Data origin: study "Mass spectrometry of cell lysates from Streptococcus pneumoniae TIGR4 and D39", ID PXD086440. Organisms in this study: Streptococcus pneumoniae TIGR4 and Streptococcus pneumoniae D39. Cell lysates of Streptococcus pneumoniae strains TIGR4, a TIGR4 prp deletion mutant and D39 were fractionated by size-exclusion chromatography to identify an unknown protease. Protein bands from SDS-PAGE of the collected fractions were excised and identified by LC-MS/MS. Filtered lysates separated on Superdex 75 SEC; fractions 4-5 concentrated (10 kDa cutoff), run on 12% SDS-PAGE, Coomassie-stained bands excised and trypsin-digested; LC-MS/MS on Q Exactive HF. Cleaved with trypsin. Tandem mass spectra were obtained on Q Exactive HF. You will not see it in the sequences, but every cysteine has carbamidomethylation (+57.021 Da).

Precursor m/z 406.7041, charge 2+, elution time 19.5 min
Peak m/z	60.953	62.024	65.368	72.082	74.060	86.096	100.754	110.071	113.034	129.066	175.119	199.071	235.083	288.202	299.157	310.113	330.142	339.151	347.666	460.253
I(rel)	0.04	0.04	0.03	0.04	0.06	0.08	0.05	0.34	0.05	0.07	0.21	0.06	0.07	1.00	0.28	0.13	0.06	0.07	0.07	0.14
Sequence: TNHGDLR (95%)
Chemical formula: C32H53N13O12
Calculated mass: 811.3937 Da
Precursor mass error: -0.0 ppm
Cleavages seen: 4 of 6
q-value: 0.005
From protein: peptidylprolyl isomerase (SPD_1367, A0A0H2ZLJ0)
Residues: 290-296
Organism: Streptococcus pneumoniae
Residues the ladder does not order: T1-N2, G4-D5
Marked peaks:
y1	175.119
y2	288.202
y4	460.253
y5²⁺	299.157
y6-NH3²⁺	347.666
b2-NH3	199.071
a1	74.060
int HGD	310.113
immonium L/I	86.096
immonium H	110.071